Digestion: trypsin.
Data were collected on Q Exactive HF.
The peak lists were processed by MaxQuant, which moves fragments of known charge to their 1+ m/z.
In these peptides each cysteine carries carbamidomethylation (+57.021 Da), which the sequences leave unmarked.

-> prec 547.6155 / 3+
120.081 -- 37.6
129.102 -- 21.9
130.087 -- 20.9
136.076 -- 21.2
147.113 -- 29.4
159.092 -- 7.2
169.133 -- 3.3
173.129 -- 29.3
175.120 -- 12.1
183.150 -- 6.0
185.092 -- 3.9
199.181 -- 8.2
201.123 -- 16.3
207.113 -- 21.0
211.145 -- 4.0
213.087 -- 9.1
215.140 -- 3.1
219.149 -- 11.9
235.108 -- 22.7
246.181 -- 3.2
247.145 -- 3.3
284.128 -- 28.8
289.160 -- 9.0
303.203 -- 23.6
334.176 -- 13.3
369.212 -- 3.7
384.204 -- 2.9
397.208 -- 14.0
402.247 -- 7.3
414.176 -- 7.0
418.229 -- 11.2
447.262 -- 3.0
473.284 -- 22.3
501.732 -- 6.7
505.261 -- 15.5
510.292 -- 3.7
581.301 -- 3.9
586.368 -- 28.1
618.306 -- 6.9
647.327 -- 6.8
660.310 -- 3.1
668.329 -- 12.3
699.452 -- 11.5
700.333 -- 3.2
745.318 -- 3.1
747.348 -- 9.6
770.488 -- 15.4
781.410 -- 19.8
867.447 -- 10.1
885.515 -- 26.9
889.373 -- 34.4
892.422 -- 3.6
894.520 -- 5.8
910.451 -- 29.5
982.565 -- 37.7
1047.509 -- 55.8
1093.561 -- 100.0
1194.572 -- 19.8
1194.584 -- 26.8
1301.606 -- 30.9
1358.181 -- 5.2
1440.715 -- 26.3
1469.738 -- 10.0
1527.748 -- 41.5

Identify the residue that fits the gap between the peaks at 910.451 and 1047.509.
The residue matching the gap of 137.058 is histidine (H), residue mass 137.059.

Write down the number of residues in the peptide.
It has 14 residues.

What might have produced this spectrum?
* ISFVFHELYSN(deam)GVK (99%)

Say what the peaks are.
y9+ 1047.509
y13+ 1527.748
imm. F 120.081
y8+ 910.451
y1+ 147.113
a2+ 173.129
y10+ 1194.584
y12+ 1440.715
y3+ 303.203
internal-SF 235.108
y1-H2O+ 129.102
imm. Y 136.076
internal-SF-CO 207.113
y1-NH3+ 130.087
y7+ 781.410
b2+ 201.123
y5+ 505.261
internal-SFV 334.176
y6+ 668.329
internal-FV-CO 219.149
y4+ 418.229
internal-FHE 414.176
y11++ 647.327
internal-FV 247.145
y2+ 246.181
b4+ 447.262
internal-VFH 384.204

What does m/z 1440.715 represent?
Peak at m/z 1440.715, assigned y12+: the last 12 residues (FVFHELYSNGVK), charge 1+.

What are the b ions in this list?
b2 and b4.

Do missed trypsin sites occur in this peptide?
No site was missed.

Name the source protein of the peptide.
Vacuolar protein sorting-associated protein 1 (SMACR_04485, A0A8S8ZX08), residues 391 to 404.